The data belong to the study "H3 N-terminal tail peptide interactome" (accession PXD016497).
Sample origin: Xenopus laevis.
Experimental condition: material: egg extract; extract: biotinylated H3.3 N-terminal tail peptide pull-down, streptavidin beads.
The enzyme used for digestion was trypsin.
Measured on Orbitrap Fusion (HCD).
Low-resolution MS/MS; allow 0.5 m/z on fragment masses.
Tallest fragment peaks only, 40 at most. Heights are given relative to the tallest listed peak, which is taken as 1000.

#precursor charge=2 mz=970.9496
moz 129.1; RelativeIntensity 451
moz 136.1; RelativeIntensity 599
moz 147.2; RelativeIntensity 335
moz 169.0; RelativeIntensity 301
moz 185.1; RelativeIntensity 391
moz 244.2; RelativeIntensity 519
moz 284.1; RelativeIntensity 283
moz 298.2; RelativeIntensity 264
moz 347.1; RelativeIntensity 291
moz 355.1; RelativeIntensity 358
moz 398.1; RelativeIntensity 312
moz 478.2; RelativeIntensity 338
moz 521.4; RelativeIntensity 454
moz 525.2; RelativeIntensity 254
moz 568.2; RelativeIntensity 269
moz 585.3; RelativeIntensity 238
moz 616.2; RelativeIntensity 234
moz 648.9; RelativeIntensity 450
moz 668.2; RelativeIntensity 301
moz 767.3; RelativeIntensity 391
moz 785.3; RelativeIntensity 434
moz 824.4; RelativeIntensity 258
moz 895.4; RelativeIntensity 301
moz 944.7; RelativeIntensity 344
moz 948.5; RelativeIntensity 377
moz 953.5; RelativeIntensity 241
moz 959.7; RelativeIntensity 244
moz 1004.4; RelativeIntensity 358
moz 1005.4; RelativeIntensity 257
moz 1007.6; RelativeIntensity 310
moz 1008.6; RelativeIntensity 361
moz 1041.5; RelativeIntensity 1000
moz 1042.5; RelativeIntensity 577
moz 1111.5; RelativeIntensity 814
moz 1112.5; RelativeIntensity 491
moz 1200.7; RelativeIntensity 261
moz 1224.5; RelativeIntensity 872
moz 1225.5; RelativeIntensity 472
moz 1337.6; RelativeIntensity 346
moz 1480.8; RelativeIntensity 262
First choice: NEDGSTIIYENNLMAEK
Reliability: 0.99
Lower-ranked matches: none
Modifications: none
Molecular formula: C81H129N21O32S
Monoisotopic mass: 1939.8833 Da
Precursor error: +0.7 ppm
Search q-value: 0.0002
Protein match: Zona pellucida sperm-binding protein 4 (LOC108707913, A0A1L8HCZ2)
Order not shown by the fragments: N1-E2, D3-T6, E10-L13, A15-E16
Peak identities: y1-H2O+ (129.1) | immonium Y (136.1) | y1+ (147.2) | b2+ (244.2) | y3+ (347.1) | b4-H2O+ (398.1) | y4+ (478.2) | y8+ (948.5) | y9+ (1111.5) | y9+ 13C (1112.5) | y10+ (1224.5) | y10+ 13C (1225.5) | y11+ (1337.6)